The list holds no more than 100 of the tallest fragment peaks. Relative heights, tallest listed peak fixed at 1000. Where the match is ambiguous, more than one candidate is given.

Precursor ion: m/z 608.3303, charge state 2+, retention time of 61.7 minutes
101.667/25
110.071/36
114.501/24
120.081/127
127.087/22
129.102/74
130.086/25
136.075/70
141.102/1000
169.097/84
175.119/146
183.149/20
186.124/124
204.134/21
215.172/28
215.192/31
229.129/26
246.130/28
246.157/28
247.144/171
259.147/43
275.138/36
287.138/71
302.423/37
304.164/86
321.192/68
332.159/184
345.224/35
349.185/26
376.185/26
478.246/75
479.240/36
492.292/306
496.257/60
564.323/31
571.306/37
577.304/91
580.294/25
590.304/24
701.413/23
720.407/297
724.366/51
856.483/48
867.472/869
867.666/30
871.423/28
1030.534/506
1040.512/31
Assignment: K(cam)YFIDFVAR (80%) / (cam)-KYFIDFVAR (10%)
Same sequence; the site is what is uncertain.
Organism: Homo sapiens
Peaks accounted for (first sequence): 120.08 [imm F], 136.08 [imm Y], 175.12 [y1], 229.13 [y2-NH3], 246.16 [y2], 247.14 [internal FV], 304.16 [y5^2], 321.19 [a2], 332.16 [b2-NH3], 345.22 [y3], 349.19 [b2], 376.19 [internal FID], 478.25 [b3-H2O], 492.29 [y4], 496.26 [b3], 720.41 [y6], 724.37 [b5], 867.47 [y7], 871.42 [b6], 1030.53 [y8]

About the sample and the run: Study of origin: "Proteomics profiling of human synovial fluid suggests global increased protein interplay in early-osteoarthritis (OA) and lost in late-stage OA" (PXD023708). The specimen is from Homo sapiens. The sample: material: synovial fluid; clinical group: knee osteoarthritis. Digestion was done with trypsin. For these measurements the instrument was Q Exactive HF-X and fragmentation was done by HCD.